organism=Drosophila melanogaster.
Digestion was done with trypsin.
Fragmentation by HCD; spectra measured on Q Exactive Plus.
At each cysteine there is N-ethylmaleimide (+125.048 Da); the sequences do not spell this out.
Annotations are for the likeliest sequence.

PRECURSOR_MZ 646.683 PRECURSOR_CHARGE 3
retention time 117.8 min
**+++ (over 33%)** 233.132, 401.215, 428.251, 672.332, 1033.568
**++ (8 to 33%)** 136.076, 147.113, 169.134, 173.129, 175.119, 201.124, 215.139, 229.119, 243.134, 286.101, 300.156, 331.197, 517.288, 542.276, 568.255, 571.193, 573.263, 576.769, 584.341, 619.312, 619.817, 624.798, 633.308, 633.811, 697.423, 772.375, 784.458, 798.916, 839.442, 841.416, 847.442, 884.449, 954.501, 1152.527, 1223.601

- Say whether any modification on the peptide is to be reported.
  No reportable modification.

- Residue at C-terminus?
  K = lysine.

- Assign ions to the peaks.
  147.113 is y1 | 300.156 is internal EGL | 331.197 is y3 | 428.251 is y4 | 542.276 is b10²⁺ | 584.341 is y6 | 697.423 is y7 | 784.458 is y8 | 841.416 is b8 | 954.501 is b9 | 1223.601 is b12-H2O

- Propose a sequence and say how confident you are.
  NVRVEGEGLEASIGVPPSK (99%)

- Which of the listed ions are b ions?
  b8, b9 and b10.

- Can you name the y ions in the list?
  y1, y3, y4, y6, y7 and y8.

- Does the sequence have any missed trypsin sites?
  Missed after R3; count 1.

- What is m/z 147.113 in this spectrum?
  The peak at m/z 147.113 is y1: the last residue (K), charge 1+.